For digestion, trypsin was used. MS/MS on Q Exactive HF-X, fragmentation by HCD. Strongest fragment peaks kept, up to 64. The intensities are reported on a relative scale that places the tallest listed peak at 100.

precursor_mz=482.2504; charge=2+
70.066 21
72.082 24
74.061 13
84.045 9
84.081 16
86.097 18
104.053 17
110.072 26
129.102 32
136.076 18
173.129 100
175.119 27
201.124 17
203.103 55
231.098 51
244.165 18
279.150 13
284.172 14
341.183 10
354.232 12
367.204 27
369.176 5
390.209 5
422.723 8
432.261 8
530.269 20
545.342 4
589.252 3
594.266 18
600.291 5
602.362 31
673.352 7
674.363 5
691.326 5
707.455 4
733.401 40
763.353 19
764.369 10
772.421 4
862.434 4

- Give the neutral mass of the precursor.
  The calculation (m/z − 1.00728) × 2 returns 962.486 Da.

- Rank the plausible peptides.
  TEMGLKER
Certainty: 0.99
Other candidates: -

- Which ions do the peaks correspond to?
  a2 (203.103), b2 (231.098), y6 (733.401), y5 (602.362), y1 (175.119), y6(2+) (367.204), immonium L/I (86.097), immonium M (104.053), immonium K-NH3 (84.081), a1 (74.061), immonium E-H2O (84.045), y7-H2O(2+) (422.723), y3 (432.261), y4 (545.342)

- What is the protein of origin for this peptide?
  Zinc finger protein 609 (Znf609, Q8BZ47), residues 1027 to 1034; it is shared, with other genes numbering 1.

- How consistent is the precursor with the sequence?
  Referenced to the computed m/z of 482.2500, the error is +0.8 ppm.

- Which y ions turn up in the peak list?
  y1, y3, y4, y5 and y6.